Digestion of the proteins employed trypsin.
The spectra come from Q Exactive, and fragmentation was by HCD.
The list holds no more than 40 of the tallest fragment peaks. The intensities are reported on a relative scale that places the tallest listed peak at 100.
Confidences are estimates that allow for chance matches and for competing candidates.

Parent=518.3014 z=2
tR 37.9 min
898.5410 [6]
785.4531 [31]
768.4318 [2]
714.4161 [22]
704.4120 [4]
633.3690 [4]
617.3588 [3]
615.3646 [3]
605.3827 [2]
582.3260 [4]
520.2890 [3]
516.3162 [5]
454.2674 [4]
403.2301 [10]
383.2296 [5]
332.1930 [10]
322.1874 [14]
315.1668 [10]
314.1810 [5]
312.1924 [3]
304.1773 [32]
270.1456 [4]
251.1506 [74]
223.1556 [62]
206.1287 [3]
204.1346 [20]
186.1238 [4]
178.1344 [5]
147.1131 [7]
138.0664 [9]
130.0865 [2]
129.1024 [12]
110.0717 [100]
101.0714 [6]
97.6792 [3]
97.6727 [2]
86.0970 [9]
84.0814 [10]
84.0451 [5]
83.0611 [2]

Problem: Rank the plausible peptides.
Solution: HLAPTLAQGK [99%]

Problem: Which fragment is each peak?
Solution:
mz,ion
147.1131,y1
204.1346,y2
332.1930,y3
403.2301,y4
516.3162,y5
617.3588,y6
714.4161,y7
785.4531,y8
898.5410,y9
251.1506,b2
322.1874,b3
520.2890,b5
633.3690,b6
704.4120,b7
129.1024,y1-H2O
130.0865,y1-NH3
186.1238,y2-H2O
314.1810,y3-H2O
315.1668,y3-NH3
768.4318,y8-NH3
304.1773,b3-H2O
615.3646,b6-H2O
223.1556,a2
270.1456,int. APT
312.1924,int. PTL
383.2296,int. LAPT
84.0451,Imm-Q-NH3
84.0814,Imm-K-NH3
86.0970,Imm-L/I
101.0714,Imm-Q
110.0717,Imm-H

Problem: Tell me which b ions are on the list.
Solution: b2, b3, b5, b6 and b7.